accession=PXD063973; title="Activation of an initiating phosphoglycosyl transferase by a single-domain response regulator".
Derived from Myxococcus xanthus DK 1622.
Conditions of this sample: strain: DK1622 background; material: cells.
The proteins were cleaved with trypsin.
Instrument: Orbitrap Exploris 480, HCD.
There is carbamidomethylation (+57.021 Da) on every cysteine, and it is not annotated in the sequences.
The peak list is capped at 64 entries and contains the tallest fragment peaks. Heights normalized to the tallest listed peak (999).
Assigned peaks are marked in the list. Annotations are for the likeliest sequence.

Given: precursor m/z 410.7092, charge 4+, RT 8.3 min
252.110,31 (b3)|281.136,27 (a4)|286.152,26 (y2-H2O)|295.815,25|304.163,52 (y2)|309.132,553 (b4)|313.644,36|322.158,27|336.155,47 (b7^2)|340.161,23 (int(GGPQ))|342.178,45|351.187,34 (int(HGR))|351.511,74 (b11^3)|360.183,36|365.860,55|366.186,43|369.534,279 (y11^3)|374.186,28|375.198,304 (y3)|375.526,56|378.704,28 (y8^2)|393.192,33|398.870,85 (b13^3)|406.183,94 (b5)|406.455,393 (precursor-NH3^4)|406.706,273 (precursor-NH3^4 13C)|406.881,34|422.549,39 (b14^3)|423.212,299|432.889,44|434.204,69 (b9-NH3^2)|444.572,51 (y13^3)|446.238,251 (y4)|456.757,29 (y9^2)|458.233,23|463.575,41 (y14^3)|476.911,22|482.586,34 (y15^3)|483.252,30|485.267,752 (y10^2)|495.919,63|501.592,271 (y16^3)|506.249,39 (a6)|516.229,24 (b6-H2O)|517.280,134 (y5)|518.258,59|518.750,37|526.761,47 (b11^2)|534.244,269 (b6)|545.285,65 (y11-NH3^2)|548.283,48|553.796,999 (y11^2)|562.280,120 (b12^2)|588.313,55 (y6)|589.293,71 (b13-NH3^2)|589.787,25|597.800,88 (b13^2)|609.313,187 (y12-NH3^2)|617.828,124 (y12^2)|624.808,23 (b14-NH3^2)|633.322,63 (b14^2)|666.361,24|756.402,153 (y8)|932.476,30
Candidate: HGGGPQHGRPAAAAAER [confident]
Modifications: none
Elemental formula: C67H106N28O21
Theoretical neutral mass: 1638.8087 Da
Error: -0.6 ppm
Explained intensity: 85%
Cleavages seen: 14 of 16
From protein: DUF2058 family protein (MXAN_1417, Q1DCE9)
Protein's organism: Myxococcus xanthus